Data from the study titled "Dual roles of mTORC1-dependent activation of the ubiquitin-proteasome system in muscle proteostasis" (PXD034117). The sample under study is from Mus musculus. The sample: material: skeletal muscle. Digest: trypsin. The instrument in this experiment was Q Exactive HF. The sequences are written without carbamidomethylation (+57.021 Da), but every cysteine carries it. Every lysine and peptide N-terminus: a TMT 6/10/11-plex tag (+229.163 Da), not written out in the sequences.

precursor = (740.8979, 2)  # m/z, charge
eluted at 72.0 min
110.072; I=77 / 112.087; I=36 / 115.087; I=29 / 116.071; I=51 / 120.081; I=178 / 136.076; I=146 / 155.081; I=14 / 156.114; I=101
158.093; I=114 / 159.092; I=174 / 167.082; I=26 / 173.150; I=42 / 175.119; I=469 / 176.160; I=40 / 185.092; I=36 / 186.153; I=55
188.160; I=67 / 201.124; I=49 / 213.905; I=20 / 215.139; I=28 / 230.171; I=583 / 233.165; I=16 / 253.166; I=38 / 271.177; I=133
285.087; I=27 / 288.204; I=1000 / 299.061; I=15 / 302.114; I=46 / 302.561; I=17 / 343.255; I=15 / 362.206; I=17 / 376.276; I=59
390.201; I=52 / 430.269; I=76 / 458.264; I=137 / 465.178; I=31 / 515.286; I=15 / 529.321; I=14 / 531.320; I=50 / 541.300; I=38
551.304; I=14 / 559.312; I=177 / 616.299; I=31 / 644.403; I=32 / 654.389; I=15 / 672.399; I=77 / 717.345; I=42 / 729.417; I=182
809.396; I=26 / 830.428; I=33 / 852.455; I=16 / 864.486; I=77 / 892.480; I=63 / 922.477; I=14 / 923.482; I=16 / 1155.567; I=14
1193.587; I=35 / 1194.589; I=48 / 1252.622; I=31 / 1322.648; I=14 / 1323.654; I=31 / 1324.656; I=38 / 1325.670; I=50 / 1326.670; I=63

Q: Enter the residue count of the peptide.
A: 10 amino acid residues.

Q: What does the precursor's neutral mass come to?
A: 1479.781 Da, calculated as (m/z − 1.00728) × 2.

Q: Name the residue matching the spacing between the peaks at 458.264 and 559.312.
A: With a residue mass of 101.048, threonine (T) matches the gap of 101.048.

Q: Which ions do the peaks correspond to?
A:
y2 288.204
tag ion 230.171
y1 175.119
b5 729.417
b3 559.312
W immonium 159.092
Y immonium 136.076
b2 458.264
y2-NH3 271.177
y1-NH3 158.093
a6 864.486
b4 672.399
a2 430.269
b6 892.480
a3 531.320
b8 13C 1194.589
int(WD) 302.114
b3-H2O 541.300
R-NH3 immonium 112.087
b8 1193.587
a4 644.403
int(YWD) 465.178
int(TL) 215.139
y6 809.396
y7 13C 923.482
b4-H2O 654.389
y7 922.477

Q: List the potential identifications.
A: PMTLGYWDIR (very high, 99%)

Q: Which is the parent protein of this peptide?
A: Glutathione S-transferase Mu 4 (Gstm4, Q8R5I6), residues 2 to 11 (shared; other genes: 3).